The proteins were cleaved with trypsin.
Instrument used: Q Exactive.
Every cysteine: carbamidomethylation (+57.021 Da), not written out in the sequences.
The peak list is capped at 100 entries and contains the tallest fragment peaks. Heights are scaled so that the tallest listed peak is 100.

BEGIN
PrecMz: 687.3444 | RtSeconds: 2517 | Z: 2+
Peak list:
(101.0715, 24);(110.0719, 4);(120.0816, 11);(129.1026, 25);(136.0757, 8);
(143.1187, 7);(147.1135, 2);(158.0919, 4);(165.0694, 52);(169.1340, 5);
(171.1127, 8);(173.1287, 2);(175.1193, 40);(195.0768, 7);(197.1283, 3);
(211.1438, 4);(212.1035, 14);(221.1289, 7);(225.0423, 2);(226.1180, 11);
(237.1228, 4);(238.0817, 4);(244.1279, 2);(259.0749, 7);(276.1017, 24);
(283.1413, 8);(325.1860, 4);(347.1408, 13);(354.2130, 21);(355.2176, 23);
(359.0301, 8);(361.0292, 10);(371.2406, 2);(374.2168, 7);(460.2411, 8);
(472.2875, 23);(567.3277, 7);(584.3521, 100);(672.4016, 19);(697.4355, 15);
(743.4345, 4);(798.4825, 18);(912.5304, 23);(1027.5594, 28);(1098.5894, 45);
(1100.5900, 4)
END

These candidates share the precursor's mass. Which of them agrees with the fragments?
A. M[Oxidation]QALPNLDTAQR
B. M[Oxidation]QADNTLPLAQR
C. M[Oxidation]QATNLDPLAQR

M[Oxidation]QADNTLPLAQR, listed as B. Count of matched b and y ions: 6 for A, 10 for B and 7 for C.

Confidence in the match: 0.99
Marked peaks:
imm(Q)	101.07
y1-NH3	158.09
y1	175.12
internal-LP	211.14
b2-CH4SO	212.10
b2-NH3	259.07
b2	276.10
b3-CH4SO	283.14
b3	347.14
y3	374.22
y5-NH3	567.33
y5	584.35
y6	697.44
y7	798.48
y8	912.53
y9	1027.56
y10	1098.59